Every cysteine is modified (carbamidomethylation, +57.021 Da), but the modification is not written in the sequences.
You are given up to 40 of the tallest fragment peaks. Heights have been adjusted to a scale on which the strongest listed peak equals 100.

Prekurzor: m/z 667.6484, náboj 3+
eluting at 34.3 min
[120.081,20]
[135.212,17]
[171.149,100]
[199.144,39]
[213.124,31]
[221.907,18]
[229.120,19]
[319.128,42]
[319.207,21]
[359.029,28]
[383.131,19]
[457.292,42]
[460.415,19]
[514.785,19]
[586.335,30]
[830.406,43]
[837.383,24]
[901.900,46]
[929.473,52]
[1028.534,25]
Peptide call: VVEEEEEEVVEDEPGKR
Probability correct: 0.90
Runners-up: nothing close
Chemical formula: C83H133N21O36
Theoretical neutral mass: 1999.9222 Da
Error: +0.6 ppm
Share of listed intensity explained: 64%
Cleavages seen: 7 of 16
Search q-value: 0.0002
Stretches of unproven order: E11-D12, P14-R17
Peak labels: y4 at 457.29 | y5 +E at 586.34 | y7 +ED at 830.41 | y8 +V at 929.47 | y9 +V at 1028.53 | y14²⁺ at 837.38 | y15²⁺ +E at 901.90 | b2 +VV at 199.14 | a2 at 171.15 | internal VE at 229.12

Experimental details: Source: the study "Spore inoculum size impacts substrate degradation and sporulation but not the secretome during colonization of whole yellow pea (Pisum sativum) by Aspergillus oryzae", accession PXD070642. Organisms in this study: Lathyrus oleraceus and Aspergillus oryzae RIB40. Sample conditions: material: aqueous extract of colonized pea; time: 7 days; medium: whole yellow pea (solid-state fermentation). Proteolytic enzyme: trypsin. Spectra from Orbitrap Exploris 480.